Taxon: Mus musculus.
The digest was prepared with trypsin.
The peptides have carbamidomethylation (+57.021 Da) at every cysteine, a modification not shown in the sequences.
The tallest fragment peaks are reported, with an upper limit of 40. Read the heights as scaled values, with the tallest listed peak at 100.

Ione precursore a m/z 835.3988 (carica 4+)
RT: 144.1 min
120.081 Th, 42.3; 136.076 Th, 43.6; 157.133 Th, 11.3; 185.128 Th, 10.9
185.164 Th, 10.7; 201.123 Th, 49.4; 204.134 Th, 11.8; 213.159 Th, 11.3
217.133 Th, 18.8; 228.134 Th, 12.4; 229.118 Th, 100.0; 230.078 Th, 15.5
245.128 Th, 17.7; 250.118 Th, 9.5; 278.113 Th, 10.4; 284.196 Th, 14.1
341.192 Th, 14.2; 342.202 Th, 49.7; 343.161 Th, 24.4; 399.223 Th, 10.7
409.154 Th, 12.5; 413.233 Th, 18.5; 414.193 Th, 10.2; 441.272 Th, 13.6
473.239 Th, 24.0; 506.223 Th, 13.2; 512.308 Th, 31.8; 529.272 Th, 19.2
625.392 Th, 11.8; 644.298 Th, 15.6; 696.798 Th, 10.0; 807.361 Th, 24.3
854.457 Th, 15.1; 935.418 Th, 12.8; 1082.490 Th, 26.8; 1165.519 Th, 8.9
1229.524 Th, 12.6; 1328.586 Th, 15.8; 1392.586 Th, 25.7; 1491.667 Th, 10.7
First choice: VEIVAINDPFIDLNYMVYM(ox)FQYDSTHGK, 0.99
Mods: oxidation on M19; Formula: C153H224N34O46S2; Monoisotopic mass: 3337.5675 Da; Share of listed intensity explained: 95%; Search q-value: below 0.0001; Measured neutral mass: 3337.566 Da
Peak assignments: 204.134: y2 +GK, 341.192: y3 +H, 529.272: y5 +ST, 644.298: y6 +D, 807.361: y7 +Y, 935.418: y8 +Q, 1082.490: y9 +F, 1229.524: y10 +M(ox), 1392.586: y11 +Y, 696.798: y11^2, 1491.667: y12 +V, 229.118: b2 +VE, 342.202: b3 +I, 441.272: b4 +V, 512.308: b5 +A, 625.392: b6 +I, 854.457: b8 +ND, 1165.519: y10-CH4SO, 1328.586: y11-CH4SO, 201.123: a2, 157.133: int AI-CO, 185.128: int AI, 185.164: int IV-CO, 213.159: int IV, 217.133: int PF-CO, 228.134: int IN, 230.078: int ND, 245.128: int PF, 250.118: int NY-CO, 278.113: int NY, 284.196: int IVA, 343.161: int IND, 409.154: int NYM, 473.239: int DPFI, 506.223: int DLNY, 120.081: immonium F, 136.076: immonium Y